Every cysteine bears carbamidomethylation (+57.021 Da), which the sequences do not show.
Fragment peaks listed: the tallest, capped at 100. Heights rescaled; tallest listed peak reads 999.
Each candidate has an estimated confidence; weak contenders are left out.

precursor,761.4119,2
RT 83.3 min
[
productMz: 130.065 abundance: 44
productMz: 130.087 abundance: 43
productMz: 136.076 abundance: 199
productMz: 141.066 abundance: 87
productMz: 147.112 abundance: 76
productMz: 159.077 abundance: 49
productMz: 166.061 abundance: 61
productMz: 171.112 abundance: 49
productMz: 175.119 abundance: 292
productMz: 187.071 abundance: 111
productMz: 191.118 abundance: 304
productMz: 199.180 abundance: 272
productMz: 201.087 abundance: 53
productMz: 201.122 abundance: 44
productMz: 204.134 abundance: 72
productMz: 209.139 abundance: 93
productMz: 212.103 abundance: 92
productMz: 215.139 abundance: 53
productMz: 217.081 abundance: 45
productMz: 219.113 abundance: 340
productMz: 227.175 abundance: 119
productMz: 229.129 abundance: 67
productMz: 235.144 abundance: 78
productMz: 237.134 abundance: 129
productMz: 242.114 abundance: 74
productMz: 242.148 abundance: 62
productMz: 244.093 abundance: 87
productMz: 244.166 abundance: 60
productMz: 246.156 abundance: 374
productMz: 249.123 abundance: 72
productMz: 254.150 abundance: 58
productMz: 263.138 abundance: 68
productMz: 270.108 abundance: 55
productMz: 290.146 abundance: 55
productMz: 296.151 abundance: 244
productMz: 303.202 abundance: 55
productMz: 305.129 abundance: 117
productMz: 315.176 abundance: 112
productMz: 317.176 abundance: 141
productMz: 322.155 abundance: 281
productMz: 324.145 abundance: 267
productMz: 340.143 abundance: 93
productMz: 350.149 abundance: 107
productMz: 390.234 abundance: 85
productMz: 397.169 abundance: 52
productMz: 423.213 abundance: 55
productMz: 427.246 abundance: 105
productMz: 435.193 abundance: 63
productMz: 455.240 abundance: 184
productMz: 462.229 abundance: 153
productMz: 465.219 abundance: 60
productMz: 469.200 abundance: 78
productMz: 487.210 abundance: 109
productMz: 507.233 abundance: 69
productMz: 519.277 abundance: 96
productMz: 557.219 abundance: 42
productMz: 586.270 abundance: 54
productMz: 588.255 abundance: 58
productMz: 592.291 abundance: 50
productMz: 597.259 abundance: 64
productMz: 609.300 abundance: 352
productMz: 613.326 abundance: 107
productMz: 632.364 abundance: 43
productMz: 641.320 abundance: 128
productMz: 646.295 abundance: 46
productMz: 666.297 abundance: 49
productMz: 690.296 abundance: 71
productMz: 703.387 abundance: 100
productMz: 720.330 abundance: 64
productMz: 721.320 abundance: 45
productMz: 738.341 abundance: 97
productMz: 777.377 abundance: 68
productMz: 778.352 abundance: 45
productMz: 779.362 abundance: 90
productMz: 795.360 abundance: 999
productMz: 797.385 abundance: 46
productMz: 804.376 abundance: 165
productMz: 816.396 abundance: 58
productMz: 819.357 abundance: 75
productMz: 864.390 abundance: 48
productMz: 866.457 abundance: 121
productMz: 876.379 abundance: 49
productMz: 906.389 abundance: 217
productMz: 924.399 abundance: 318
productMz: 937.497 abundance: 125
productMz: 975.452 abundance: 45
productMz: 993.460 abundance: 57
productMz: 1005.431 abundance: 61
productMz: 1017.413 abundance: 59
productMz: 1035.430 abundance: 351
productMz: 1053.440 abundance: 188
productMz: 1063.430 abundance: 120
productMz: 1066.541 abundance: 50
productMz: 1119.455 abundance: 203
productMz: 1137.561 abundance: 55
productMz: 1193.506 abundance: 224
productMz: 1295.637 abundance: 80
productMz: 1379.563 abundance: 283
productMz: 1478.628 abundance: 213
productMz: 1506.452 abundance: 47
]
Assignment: LLGTAEAYAIESVGK 90%
PTMs: none
Elemental formula: C68H112N16O23
Bonds covered: 12 of 14
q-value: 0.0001
Neutral mass: 1520.809 Da
Fragment matches:
* 147.11 = y1 +K
* 204.13 = y2 +G
* 303.20 = y3 +V
* 390.23 = y4 +S
* 519.28 = y5 +E
* 632.36 = y6 +I
* 703.39 = y7 +A
* 866.46 = y8 +Y
* 937.50 = y9 +A
* 1066.54 = y10 +E
* 1137.56 = y11 +A
* 1295.64 = y13 +GT
* 227.18 = b2 +LL
* 130.09 = y1-17
* 199.18 = a2
* 136.08 = imm(Y)

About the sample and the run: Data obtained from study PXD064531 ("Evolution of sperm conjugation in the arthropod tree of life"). Recorded for this sample: organism: Cuerna striata; material: spermatostyles (pooled from several males); extract: SDS-PAGE gel slice, in-gel tryptic digest; fraction: gel slice 3. Proteins were digested with trypsin. Mass spectrometer: Orbitrap Fusion Lumos.